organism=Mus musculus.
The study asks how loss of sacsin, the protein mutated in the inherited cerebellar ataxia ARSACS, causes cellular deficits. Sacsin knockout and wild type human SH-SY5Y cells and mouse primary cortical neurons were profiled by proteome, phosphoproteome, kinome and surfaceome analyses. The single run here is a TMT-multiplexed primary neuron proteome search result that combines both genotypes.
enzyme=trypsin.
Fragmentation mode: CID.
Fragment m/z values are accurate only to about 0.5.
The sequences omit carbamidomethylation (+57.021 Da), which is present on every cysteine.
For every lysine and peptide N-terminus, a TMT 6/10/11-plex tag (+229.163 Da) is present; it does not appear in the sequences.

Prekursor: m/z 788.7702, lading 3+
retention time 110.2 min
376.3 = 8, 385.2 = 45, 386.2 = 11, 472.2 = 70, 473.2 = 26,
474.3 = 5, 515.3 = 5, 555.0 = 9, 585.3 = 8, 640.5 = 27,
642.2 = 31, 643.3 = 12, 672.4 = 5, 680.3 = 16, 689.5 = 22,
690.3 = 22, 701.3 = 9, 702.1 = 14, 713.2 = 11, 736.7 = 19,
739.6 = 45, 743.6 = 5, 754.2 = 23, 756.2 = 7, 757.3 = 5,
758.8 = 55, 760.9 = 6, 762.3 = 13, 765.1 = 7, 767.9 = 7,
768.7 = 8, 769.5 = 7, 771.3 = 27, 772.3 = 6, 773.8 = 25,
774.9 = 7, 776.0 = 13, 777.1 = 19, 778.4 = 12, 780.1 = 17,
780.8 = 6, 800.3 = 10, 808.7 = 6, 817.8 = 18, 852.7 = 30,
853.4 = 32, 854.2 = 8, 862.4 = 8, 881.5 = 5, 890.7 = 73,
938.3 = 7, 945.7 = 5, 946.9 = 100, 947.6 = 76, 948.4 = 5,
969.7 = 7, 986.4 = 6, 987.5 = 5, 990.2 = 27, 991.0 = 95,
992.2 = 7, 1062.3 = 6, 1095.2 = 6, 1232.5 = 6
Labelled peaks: y3+ = 385.2 | y4+ = 472.2 | y5+ = 585.3 | y6+ = 642.2 | y8+ = 800.3 | y10+ = 986.4 | y15++ = 762.3 | b10++ = 640.5 | b11++ = 690.3 | b12++ = 739.6 | b16++ = 890.7 | b17++ = 946.9 | b18++ = 991.0 | b13-H2O++ = 773.8 | b16-H2O++ = 881.5 | y7+ or y14++ = 713.2 | y3+ isotope = 386.2 | y4+ isotope = 473.2 | y6+ isotope = 643.3
Peptide call: SYSTSSPINIVVSSAGLSPIR
How sure: probable
Other contenders: none
Modifications: only the fixed ones
Molecular formula: C101[13C]4H175N26[15N]O34
Calculated mass: 2363.2899 Da
Precursor error: -0.5 ppm
Explained intensity: 51%
Backbone bonds with an ion: 9 of 20
From protein: Catenin delta-2 (Ctnnd2, O35927)
Observed mass: 2363.289 Da